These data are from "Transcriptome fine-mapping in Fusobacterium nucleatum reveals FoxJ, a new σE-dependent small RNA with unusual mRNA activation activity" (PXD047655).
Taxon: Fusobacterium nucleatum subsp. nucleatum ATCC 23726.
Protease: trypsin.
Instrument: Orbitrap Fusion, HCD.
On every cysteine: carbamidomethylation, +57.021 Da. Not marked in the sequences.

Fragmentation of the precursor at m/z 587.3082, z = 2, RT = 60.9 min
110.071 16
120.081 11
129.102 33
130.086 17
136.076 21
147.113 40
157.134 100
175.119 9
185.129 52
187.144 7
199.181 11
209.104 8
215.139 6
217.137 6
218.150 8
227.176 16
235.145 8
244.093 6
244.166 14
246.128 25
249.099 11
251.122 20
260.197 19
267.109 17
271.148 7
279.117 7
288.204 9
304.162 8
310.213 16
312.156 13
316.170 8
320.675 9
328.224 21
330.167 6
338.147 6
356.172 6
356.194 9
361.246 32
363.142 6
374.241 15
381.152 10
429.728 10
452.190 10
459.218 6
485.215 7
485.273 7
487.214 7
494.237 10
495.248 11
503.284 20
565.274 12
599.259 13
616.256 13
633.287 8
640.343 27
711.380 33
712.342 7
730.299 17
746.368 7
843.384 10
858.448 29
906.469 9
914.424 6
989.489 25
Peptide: AIMFAHENIK - 0.99
Mods: none; Formula: C53H84N14O14S; Precursor error: +0.5 ppm; Intensity explained: 65%; Bond coverage: 8 of 9; Protein match: Polyribonucleotide nucleotidyltransferase (pnp, Q8RIA1); Order not fixed by the main ion series: A1-I2
Annotation:
110.071 16 imm. H
120.081 11 imm. F
129.102 33 y(1)-H2O
130.086 17 y(1)-NH3
136.076 21 ?
147.113 40 y(1)
157.134 100 a(2)
175.119 9 ?
185.129 52 b(2)
187.144 7 ?
199.181 11 ?
209.104 8 AH internal
215.139 6 ?
217.137 6 ?
218.150 8 ?
227.176 16 ?
235.145 8 ?
244.093 6 EN internal
244.166 14 ?
246.128 25 ?
249.099 11 HE-H2O internal
251.122 20 MF-CO internal
260.197 19 y(2)
267.109 17 HE internal
271.148 7 ?
279.117 7 MF internal
288.204 9 ?
304.162 8 ?
310.213 16 ?
312.156 13 ?
316.170 8 b(3)
320.675 9 y(5)^2
328.224 21 ?
330.167 6 ?
338.147 6 AHE internal
356.172 6 FAH internal
356.194 9 y(6)^2
361.246 32 ?
363.142 6 HEN-H2O internal
374.241 15 y(3)
381.152 10 HEN internal
429.728 10 y(7)^2
452.190 10 AHEN internal
459.218 6 ?
485.215 7 FAHE internal
485.273 7 y(4)-H2O
487.214 7 MFAH internal
494.237 10 HENI internal
495.248 11 y(8)^2
503.284 20 y(4)
565.274 12 ?
599.259 13 ?
616.256 13 ?
633.287 8 ?
640.343 27 y(5)
711.380 33 y(6)
712.342 7 ?
730.299 17 ?
746.368 7 ?
843.384 10 ?
858.448 29 y(7)
906.469 9 ?
914.424 6 b(8)
989.489 25 y(8)